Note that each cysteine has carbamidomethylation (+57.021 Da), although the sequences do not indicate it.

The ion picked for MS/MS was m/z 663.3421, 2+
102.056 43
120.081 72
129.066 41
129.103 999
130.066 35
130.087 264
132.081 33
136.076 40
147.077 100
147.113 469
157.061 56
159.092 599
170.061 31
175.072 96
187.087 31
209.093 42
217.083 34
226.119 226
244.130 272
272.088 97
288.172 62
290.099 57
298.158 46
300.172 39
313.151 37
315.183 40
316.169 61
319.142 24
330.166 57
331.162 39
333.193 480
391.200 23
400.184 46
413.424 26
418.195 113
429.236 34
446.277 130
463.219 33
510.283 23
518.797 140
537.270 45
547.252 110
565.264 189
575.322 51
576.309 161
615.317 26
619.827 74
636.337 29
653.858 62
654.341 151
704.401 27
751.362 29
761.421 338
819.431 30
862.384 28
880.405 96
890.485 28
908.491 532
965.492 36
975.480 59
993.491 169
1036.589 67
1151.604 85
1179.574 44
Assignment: SSDKFVSELWK
Certainty: very strong, 99%
Other candidates: n/a
Molecular formula: C61H92N14O19; Theoretical neutral mass: 1324.6663 Da; Precursor mass error: +2.5 ppm; Explained intensity: 89%; Protein: Myosin-9 (MYH9, P35579); Position in protein: 603-613; Neutral mass: 1324.670 Da; Stretches of unproven order: V6-S7
Interpreted peaks:
mz,ion
102.06,E immonium
120.08,F immonium
129.10,y1-H2O
130.09,y1-NH3
147.08,a2
147.11,y1
157.06,b2-H2O
159.09,W immonium
175.07,b2
217.08,internal SE
244.13,internal DK
272.09,b3-H2O
290.10,b3
300.17,internal LW
313.15,internal SDK-H2O
315.18,y2-H2O
316.17,y2-NH3
330.17,internal SEL
331.16,internal SDK
333.19,y2
391.20,internal DKF
400.18,b4-H2O
418.20,b4
429.24,internal VSEL
446.28,y3
463.22,internal FVSE
510.28,y8-NH3^2
518.80,y8^2
537.27,a5
547.25,b5-H2O
565.26,b5
575.32,y4
576.31,y9^2
619.83,y10^2
654.34,precursor-H2O^2
751.36,b7
761.42,y6
880.41,b8
890.49,y7-H2O
908.49,y7
965.49,a9
975.48,b9-H2O
993.49,b9
1036.59,y8
1151.60,y9
1179.57,b10

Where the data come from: The biological material was derived from Homo sapiens. Experimental condition: strain: HUVEC; material: endothelial cell lysate immunoprecipitate; treatment: VEGF; time: 10 min; extract: control IP (mouse IgG); method: nanoLC-MS/MS Q Exactive, label-free DDA. Fragmentation was carried out by HCD.